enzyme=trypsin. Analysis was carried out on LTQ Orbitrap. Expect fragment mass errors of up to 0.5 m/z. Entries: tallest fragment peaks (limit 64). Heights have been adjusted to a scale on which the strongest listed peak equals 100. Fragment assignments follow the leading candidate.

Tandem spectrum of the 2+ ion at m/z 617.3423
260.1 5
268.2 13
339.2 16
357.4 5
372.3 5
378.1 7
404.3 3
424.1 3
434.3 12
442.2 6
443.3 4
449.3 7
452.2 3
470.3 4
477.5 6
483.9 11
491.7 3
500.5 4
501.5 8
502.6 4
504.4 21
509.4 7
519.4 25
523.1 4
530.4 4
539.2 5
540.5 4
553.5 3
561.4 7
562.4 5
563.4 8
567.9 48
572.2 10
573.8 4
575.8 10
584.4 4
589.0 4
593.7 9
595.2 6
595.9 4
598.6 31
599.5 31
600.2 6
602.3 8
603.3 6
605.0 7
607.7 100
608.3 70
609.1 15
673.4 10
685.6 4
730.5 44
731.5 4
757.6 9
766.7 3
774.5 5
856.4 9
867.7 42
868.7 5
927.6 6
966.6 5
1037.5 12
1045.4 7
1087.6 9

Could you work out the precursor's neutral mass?
The calculation (m/z − 1.00728) × 2 returns 1232.670 Da.

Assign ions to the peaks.
y3 +AC[+57.0215]K at 378.1, y6 +PVV at 673.4, y7 +G at 730.5, y8 +H at 867.7, y8++ at 434.3, y9 +V at 966.6, y9++ at 483.9, y10 +A at 1037.5, y10++ at 519.4, y11++ +P at 567.9, b3 +VPA at 268.2, b5 +VH at 504.4, b6 +G at 561.4, b8 +PV at 757.6, b9 +V at 856.4, b10 +A at 927.6, b11 +C[+57.0215] at 1087.6, a4 at 339.2, p-H2O++ at 608.3, y7 iso1 at 731.5, y8 iso1 at 868.7

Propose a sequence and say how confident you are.
  VPAVHGPVVAC[+57.0215]K: 99%

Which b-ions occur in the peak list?
b3, b5, b6, b8, b9, b10 and b11.